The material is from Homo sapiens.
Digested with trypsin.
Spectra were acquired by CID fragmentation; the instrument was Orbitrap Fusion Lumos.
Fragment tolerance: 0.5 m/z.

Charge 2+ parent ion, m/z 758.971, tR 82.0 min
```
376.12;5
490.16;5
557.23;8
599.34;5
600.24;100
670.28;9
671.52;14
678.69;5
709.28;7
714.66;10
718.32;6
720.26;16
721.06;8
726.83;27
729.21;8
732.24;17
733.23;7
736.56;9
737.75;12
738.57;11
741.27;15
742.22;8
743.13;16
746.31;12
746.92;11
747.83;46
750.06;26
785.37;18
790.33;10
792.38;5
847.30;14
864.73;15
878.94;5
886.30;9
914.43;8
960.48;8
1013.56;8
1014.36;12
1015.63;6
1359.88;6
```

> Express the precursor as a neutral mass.
1515.927 Da. Working: subtract the proton mass 1.00728 from the m/z, then multiply by 2.

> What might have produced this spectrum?
[TMT6plex]-TLLIDELNK[TMT6plex] (prob. 0.99)

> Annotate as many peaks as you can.
750.06: prec-H2O++, 785.37: b_5+, 732.24: y_4+, 847.30: y_5+, 670.28: b_4+, 886.30: a_6+, 960.48: y_6+, 557.23: b_3+, 914.43: b_6+, 733.23: y_4+ M+1, 490.16: y_2+, 376.12: y_1+